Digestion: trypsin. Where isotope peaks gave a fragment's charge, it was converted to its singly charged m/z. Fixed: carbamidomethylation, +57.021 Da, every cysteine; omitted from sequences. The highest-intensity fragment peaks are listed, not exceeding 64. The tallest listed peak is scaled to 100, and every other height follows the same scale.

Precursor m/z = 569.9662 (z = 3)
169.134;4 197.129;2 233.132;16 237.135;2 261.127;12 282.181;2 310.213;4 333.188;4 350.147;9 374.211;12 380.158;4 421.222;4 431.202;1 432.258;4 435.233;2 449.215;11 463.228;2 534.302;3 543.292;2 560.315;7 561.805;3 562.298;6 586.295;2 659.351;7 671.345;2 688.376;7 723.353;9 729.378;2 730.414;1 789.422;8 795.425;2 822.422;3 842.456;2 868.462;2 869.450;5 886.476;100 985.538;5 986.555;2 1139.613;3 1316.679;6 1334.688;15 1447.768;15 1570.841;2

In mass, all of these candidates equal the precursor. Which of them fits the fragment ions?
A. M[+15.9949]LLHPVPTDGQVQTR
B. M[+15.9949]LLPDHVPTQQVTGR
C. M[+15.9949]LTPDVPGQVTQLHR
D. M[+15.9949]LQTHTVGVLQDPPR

B, which is M[+15.9949]LLPDHVPTQQVTGR. b and y ion matches: 5 for A, 15 for B, 2 for C and 2 for D.

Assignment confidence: 99%
Fragment assignments: 333.188 [y3] | 432.258 [y4] | 560.315 [y5] | 688.376 [y6] | 789.422 [y7] | 886.476 [y8] | 985.538 [y9] | 561.805 [y10 2+] | 1334.688 [y12] | 1447.768 [y13] | 261.127 [b2] | 374.211 [b3] | 586.295 [b5] | 723.353 [b6] | 822.422 [b7] | 543.292 [y5-NH3] | 671.345 [y6-NH3] | 868.462 [y8-H2O] | 869.450 [y8-NH3] | 435.233 [y8-NH3 2+] | 1316.679 [y12-H2O] | 197.129 [b2-CH4SO] | 310.213 [b3-CH4SO] | 659.351 [b6-CH4SO] | 233.132 [a2] | 237.135 [HV internal] | 350.147 [PDH internal] | 449.215 [PDHV internal] | 463.228 [LPDH internal]